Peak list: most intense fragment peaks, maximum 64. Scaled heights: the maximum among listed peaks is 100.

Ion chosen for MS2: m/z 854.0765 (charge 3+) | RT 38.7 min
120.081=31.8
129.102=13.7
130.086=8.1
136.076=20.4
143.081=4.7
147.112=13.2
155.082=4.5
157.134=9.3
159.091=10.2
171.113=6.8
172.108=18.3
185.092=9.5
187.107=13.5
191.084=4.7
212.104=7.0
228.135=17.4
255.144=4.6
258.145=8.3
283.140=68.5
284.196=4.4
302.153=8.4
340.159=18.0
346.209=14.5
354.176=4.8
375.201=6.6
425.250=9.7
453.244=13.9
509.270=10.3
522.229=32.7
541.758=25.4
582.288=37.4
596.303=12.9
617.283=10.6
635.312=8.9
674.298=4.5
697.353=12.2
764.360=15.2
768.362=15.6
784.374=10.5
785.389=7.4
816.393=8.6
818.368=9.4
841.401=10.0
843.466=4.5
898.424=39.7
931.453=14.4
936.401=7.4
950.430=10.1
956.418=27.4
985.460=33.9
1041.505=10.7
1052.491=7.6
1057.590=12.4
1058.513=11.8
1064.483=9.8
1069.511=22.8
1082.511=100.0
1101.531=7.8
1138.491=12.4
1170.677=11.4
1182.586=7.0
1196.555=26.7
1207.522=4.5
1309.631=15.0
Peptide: [Gln->pyro-Glu]-QAPGQGLEWMGIINPSGGSTSYAQK
ID confidence: confident, 99%
Competing matches: none close
Mods: cyclisation to pyroglutamate on the N-terminus; Error: +0.5 ppm; Backbone bonds with an ion: 17 of 24; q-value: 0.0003; Protein match: Immunoglobulin heavy variable 1-46 (IGHV1-46, P01743); Location: 58-82; Protein's organism: Homo sapiens; Residues the ladder does not order: Q1-G6, M10-G11, A23-Q24
Peak labels:
| m/z | ion |
|---|---|
| 147.112 | y1 +K |
| 346.209 | y3 +AQ |
| 509.270 | y4 +Y |
| 255.144 | y4++ |
| 596.303 | y5 +S |
| 697.353 | y6 +T |
| 784.374 | y7 +S |
| 841.401 | y8 +G |
| 898.424 | y9 +G |
| 985.460 | y10 +S |
| 1082.511 | y11 +P |
| 541.758 | y11++ |
| 1196.555 | y12 +N |
| 1309.631 | y13 +I |
| 522.229 | b6 |
| 635.312 | b7 +L |
| 764.360 | b8 +E |
| 950.430 | b9 +W |
| 1138.491 | b11 +MG |
| 129.102 | y1-H2O |
| 130.086 | y1-NH3 |
| 258.145 | y2-NH3 |
| 1064.483 | y11-H2O |
| 155.082 | a2 |
| 171.113 | internal GL |
| 185.092 | internal PS |
| 212.104 | internal NP |
| 228.135 | internal IN |
| 283.140 | internal PGQ |
| 284.196 | internal GII |
| 302.153 | internal MGI |
| 340.159 | internal PGQG |
| 354.176 | internal APGQ |
| 453.244 | internal PGQGL |
| 582.288 | internal PGQGLE |
| 136.076 | Y immonium |
| 159.091 | W immonium |

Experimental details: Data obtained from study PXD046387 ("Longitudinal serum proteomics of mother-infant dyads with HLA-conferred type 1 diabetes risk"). organism=Homo sapiens. The sample: material: serum; clinical group: HLA-conferred type 1 diabetes risk. Peptides were produced with trypsin as the protease. Acquisition details: instrument Q Exactive HF, fragmentation HCD.